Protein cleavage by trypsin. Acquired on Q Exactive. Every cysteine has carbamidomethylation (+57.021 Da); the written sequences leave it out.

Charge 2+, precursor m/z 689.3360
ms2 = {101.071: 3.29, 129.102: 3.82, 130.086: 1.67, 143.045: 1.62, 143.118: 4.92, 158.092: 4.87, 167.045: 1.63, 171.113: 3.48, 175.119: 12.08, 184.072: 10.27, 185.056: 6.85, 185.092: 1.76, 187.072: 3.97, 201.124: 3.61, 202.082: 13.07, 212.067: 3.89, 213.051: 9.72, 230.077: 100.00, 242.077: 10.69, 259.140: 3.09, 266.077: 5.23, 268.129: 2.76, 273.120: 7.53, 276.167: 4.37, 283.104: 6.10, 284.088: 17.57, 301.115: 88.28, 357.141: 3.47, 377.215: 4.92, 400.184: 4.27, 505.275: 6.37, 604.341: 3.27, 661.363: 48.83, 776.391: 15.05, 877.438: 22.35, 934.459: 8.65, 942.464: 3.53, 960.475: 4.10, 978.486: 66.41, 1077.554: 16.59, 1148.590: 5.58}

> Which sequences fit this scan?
{"NDAVTTDGVQTTR": "high"}

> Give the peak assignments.
y1 = 175.119 | y2 = 276.167 | y3 = 377.215 | y4 = 505.275 | y5 = 604.341 | y6 = 661.363 | y7 = 776.391 | y8 = 877.438 | y9 = 978.486 | y10 = 1077.554 | y11 = 1148.590 | b2 = 230.077 | b3 = 301.115 | b4 = 400.184 | y1-NH3 = 158.092 | y2-NH3 = 259.140 | y9-H2O = 960.475 | b2-H2O = 212.067 | b2-NH3 = 213.051 | b3-H2O = 283.104 | b3-NH3 = 284.088 | a2 = 202.082 | a3 = 273.120 | int(AV-CO) = 143.118 | int(AV) = 171.113 | int(DA) = 187.072 | int(VT) = 201.124 | Imm-Q = 101.071